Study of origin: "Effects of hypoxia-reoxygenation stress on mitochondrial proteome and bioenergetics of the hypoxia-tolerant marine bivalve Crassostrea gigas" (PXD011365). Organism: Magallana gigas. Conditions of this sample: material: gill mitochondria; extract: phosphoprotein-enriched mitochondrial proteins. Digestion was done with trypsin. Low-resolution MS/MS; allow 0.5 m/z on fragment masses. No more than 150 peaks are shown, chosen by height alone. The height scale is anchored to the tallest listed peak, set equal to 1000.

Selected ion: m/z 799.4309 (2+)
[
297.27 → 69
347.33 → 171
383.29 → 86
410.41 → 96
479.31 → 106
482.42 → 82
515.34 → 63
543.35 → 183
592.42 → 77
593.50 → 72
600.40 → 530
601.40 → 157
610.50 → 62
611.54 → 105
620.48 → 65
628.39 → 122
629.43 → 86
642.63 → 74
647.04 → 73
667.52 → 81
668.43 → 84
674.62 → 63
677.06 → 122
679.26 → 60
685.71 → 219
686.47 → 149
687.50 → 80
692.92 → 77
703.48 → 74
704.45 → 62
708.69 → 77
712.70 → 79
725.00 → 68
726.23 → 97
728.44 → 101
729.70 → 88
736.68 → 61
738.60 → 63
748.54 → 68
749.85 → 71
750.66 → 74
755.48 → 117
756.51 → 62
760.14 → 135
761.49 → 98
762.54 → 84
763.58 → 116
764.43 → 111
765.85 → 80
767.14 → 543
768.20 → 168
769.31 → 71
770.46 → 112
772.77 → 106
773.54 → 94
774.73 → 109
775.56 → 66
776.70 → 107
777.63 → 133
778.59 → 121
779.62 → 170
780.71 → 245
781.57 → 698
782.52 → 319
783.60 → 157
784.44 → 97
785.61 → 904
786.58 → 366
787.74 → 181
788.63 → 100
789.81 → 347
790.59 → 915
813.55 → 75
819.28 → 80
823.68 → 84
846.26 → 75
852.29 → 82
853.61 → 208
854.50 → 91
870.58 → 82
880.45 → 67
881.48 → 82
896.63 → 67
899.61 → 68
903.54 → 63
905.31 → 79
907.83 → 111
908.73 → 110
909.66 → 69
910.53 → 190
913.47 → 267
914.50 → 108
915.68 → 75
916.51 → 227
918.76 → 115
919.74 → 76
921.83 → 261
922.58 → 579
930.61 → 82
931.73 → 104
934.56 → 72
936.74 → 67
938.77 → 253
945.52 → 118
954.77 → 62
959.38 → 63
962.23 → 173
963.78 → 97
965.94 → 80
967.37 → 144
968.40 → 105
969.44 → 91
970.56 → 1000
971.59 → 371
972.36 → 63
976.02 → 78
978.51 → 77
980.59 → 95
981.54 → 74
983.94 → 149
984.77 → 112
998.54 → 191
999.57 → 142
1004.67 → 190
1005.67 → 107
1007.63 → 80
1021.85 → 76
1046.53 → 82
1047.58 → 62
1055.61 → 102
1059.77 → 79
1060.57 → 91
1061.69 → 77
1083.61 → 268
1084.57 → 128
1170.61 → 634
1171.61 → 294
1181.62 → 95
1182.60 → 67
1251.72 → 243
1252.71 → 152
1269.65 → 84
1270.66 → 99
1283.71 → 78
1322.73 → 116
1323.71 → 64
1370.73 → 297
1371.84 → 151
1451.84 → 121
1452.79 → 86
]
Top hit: VQSISLGQGQGPVAEK
Reliability: almost certain
Theoretical neutral mass: 1596.8471 Da
Precursor mass error: +0.1 ppm
Explained intensity: 39%
Precursor neutral mass: 1596.847 Da
Residues whose order the peaks leave open: V1-Q2, P12-V13
Peak assignments:
297.27 → b3-H2O
347.33 → y3
515.34 → b5
543.35 → y5
600.40 → y6
601.40 → y6 isotope
610.50 → b6-H2O
628.39 → b6
668.43 → b7-NH3
728.44 → y7
785.61 → y8
786.58 → y8 isotope
790.59 → parent-H2O^2+
813.55 → b8
870.58 → b9
913.47 → y9
914.50 → y9 isotope
970.56 → y10
971.59 → y10 isotope
980.59 → b10-H2O
998.54 → b10
999.57 → b10 isotope
1055.61 → b11
1083.61 → y11
1084.57 → y11 isotope
1170.61 → y12
1171.61 → y12 isotope
1251.72 → b13
1252.71 → b13 isotope
1283.71 → y13
1322.73 → b14
1323.71 → b14 isotope
1370.73 → y14
1371.84 → y14 isotope
1451.84 → b15
1452.79 → b15 isotope